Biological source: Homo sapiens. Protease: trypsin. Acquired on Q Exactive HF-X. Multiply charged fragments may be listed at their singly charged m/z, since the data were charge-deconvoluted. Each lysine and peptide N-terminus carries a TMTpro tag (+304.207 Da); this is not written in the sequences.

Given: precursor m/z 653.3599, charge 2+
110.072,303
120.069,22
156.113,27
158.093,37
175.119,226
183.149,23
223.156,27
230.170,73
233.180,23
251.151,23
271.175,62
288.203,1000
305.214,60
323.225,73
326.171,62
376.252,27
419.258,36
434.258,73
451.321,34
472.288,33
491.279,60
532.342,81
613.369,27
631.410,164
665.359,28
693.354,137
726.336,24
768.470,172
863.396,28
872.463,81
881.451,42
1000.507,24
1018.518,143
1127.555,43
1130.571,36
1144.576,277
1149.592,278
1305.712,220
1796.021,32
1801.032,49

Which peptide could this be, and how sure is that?
EGW(ox)PLDIR 90%

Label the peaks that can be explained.
158.093 y(1)-NH3
175.119 y(1)
271.175 y(2)-NH3
288.203 y(2)
305.214 intact tag
326.171 int PLD
434.258 b(1)
491.279 b(2)
613.369 y(5)
665.359 a(3)
693.354 b(3)
872.463 y(7)
1000.507 b(6)-H2O
1018.518 b(6)
1305.712 precursor

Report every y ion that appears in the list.
y1, y2, y5 and y7.

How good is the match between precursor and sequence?
The error is +0.2 ppm, given a calculated m/z of 653.3597.

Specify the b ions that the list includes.
b1, b2, b3 and b6.

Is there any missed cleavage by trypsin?
None present.